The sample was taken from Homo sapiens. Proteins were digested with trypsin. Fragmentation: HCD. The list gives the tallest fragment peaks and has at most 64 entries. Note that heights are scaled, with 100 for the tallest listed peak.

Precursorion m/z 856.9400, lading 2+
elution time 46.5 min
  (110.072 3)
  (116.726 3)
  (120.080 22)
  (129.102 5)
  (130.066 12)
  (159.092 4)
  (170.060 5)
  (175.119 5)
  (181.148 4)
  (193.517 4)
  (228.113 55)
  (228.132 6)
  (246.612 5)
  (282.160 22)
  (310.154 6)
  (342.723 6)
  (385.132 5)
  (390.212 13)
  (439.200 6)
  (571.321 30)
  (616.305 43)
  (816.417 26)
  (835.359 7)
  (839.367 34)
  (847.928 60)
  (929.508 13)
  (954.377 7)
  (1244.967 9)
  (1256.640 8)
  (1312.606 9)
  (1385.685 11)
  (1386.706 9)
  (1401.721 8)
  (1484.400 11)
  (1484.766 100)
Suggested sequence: (ac)-WVEGNGVLSLPEGTGR (strong, 90%)
Molecular formula: C75H117N21O25; Theoretical neutral mass: 1711.8529 Da; Precursor mass error: +7.3 ppm; Cleavages seen: 8 of 15; From protein: Polyunsaturated fatty acid lipoxygenase ALOX15 (ALOX15, P16050); Order not shown by the fragments: G4-V7, S9-L10, P11-E12, G13-G15
Labelled peaks:
y15 1484.766
p-H2O²⁺ 847.928
y6 616.305
y8 816.417
y9 929.508
y4 390.212
y14 1385.685
y13 1256.640
b2-H2O 310.154
b3-H2O 439.200
y1 175.119
imm W 159.092